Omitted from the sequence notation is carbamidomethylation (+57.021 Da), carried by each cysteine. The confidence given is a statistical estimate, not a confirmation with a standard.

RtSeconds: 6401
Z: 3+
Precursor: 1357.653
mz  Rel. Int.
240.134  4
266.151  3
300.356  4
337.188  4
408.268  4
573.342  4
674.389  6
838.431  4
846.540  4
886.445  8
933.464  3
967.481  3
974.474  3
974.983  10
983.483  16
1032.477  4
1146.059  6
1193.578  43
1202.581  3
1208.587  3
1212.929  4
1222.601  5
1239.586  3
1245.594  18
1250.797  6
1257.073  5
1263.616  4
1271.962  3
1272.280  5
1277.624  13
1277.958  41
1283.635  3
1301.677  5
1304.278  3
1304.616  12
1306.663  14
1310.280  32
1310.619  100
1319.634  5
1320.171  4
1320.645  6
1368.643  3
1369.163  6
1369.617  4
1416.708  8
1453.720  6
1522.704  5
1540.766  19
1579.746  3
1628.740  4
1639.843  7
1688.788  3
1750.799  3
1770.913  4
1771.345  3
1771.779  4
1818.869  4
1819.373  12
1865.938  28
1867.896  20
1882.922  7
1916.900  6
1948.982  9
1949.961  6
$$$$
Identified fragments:
408.268: y4
838.431: y8
967.481: y9
1193.578: y11
1306.663: y12
1453.720: y13
1540.766: y14
1639.843: y15
1865.938: y17
933.464: y17(2+)
1257.073: y22(2+)
1819.373: y33(2+)
1867.896: y34(2+)
240.134: b3
337.188: b4
1948.982: y18-H3PO4
974.983: y18-H3PO4(2+)
1818.869: b35-H3PO4(2+)
266.151: int. APP
573.342: int. PPPPAL
Call: AAPPPPALTPDSQTVDSSCK[+4.0251]T[+79.9663]PEVSFLPEEATEEAGVR[+6.0201]
Assignment confidence: possible
Runners-up: AAPPPPALTPDSQTVDSS[+79.9663]CK[+4.0251]TPEVSFLPEEATEEAGVR[+6.0201] [unlikely]; AAPPPPALTPDSQTVDS[+79.9663]SCK[+4.0251]TPEVSFLPEEATEEAGVR[+6.0201] [unlikely]; AAPPPPALT[+79.9663]PDSQTVDSSCK[+4.0251]TPEVSFLPEEATEEAGVR[+6.0201] [unlikely]
Positional isomers that this scan does not fully resolve.
Protein: Splicing factor, arginine/serine-rich 19 (SCAF1, Q9H7N4)
Location: 981-1018

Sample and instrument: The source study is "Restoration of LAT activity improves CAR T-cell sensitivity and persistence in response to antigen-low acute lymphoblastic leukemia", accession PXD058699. The sample was prepared from Homo sapiens. Sample conditions: strain: Jurkat (CD22BBz CAR clone) co-incubated with NALM6; material: cells; time: 15 min co-incubation; extract: phosphopeptides (TiO2 and Fe-NTA enrichment); fraction: high pH fraction 11. Proteolysis was carried out with trypsin. Tandem mass spectra were obtained on Q Exactive HF-X by means of HCD fragmentation.